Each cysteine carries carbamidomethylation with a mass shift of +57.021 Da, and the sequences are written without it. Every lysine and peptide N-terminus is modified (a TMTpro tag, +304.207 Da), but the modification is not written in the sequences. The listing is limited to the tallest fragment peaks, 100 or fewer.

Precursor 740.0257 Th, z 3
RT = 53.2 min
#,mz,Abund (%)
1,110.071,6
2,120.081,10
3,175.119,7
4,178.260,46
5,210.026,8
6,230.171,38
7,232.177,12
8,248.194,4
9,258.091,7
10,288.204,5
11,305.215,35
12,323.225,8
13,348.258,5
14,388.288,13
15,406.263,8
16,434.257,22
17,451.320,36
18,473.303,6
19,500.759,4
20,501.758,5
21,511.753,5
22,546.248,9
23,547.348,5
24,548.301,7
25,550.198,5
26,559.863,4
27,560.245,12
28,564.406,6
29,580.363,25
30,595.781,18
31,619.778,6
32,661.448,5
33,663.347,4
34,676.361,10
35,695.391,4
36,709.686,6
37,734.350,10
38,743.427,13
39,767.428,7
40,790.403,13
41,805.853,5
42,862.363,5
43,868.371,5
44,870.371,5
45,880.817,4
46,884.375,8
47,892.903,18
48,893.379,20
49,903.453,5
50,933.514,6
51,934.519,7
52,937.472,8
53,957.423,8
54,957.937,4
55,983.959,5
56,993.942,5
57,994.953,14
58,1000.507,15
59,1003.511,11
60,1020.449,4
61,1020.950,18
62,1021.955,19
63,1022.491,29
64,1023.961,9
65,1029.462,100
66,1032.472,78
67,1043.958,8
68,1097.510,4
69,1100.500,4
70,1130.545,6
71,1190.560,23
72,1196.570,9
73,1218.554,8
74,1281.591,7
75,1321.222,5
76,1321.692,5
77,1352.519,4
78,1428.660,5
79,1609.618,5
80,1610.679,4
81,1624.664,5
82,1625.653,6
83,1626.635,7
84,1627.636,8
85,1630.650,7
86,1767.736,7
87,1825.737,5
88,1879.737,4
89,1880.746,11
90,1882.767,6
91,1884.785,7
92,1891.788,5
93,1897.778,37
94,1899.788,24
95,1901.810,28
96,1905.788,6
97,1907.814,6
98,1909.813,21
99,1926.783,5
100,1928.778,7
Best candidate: unidentified
Measured neutral mass: 2217.055 Da

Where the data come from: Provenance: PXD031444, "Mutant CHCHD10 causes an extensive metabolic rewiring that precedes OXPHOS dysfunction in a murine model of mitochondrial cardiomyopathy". Organism of origin: Mus musculus. Sample details: material: heart. The digesting enzyme was trypsin. Instrument: Orbitrap Fusion Lumos, HCD.